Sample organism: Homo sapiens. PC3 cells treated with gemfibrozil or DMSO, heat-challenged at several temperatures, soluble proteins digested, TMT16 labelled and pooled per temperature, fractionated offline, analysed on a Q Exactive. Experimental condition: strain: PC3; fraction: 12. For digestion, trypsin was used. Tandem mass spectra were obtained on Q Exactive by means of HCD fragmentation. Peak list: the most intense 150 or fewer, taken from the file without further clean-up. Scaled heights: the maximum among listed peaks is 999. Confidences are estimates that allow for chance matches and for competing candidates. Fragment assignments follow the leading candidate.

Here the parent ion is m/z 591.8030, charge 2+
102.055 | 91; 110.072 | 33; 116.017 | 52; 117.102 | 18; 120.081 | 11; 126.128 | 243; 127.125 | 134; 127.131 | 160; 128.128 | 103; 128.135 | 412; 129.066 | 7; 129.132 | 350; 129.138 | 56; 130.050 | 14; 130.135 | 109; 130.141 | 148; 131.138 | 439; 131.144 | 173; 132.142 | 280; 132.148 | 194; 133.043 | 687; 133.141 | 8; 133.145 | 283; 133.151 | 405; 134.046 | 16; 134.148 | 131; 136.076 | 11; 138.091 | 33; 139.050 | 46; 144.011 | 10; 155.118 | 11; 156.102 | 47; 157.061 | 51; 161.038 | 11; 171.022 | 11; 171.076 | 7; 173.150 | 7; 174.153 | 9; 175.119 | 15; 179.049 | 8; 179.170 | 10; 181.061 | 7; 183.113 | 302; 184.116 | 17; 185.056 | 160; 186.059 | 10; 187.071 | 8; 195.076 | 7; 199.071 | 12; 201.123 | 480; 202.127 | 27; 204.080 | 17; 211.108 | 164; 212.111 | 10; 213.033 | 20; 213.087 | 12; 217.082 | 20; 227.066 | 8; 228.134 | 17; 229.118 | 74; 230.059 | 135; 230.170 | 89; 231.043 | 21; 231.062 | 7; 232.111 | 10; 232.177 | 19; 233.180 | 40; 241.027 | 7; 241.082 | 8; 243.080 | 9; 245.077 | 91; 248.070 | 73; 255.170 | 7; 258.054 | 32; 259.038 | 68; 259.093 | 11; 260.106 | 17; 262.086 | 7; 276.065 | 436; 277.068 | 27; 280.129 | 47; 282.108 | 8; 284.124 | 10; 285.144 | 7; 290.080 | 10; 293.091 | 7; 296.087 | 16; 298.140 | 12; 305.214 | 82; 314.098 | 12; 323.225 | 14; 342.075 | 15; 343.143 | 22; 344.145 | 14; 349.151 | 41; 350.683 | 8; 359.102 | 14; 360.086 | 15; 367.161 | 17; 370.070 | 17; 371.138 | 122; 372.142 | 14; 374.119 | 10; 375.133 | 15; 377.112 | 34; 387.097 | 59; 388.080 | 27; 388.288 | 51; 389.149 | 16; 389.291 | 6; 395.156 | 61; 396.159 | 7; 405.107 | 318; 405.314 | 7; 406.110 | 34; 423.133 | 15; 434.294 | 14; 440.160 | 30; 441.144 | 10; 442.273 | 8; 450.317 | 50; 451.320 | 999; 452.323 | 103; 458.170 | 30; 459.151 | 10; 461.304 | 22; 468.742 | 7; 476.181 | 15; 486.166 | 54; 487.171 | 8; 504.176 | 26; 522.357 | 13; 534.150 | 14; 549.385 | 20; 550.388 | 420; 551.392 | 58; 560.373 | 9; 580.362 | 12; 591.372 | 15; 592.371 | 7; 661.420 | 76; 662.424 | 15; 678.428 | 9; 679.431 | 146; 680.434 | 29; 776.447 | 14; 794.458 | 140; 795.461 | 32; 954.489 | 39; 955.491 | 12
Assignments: 451.320 [y1 +K(tmtpro)]; 550.388 [y2 +V]; 679.431 [y3 +E]; 794.458 [y4 +D]; 954.489 [y5 +C(cam)]; 229.118 [b2 +EV]; 389.149 [b3 +C(cam)]; 504.176 [b4 +D]; 434.294 [y1-NH3]; 661.420 [y3-H2O]; 776.447 [y4-H2O]; 468.742 [y5-H2O^2]; 211.108 [b2-H2O]; 371.138 [b3-H2O]; 486.166 [b4-H2O]; 102.055 [a1]; 201.123 [a2]; 476.181 [a4]; 217.082 [internal-DE-CO]; 227.066 [internal-DE-H2O]; 232.111 [internal-VC(cam)-CO]; 245.077 [internal-DE]; 248.070 [internal-C(cam)D-CO]; 260.106 [internal-VC(cam)]; 276.065 [internal-C(cam)D]; 344.145 [internal-DEV]; 375.133 [internal-VC(cam)D]; 387.097 [internal-C(cam)DE-H2O]; 405.107 [internal-C(cam)DE]; 133.043 [C(cam) immonium]; 305.214 [cleaved tag]; 126.128 [reporter]; 127.125 [reporter]; 127.131 [reporter]; 128.128 [reporter]; 128.135 [reporter]; 129.132 [reporter]; 129.138 [reporter]; 130.135 [reporter]; 130.141 [reporter]; 131.138 [reporter]; 131.144 [reporter]; 132.142 [reporter]; 132.148 [reporter]; 133.141 [reporter]; 133.145 [reporter]; 133.151 [reporter]; 134.148 [reporter]; 202.127 [a2 M+1]; 212.111 [b2-H2O M+1]; 277.068 [internal-C(cam)D M+1]; 372.142 [b3-H2O M+1]; 406.110 [internal-C(cam)DE M+1]; 452.323 [y1 M+1]; 487.171 [b4-H2O M+1]; 551.392 [y2 M+1]; 662.424 [y3-H2O M+1]; 680.434 [y3 M+1]; 795.461 [y4 M+1]; 955.491 [y5 M+1]
Candidates, best first:
- EVC(cam)DEVK(tmtpro), probability 0.98
Chemical formula: C43[13C]7H84N10[15N]2O18S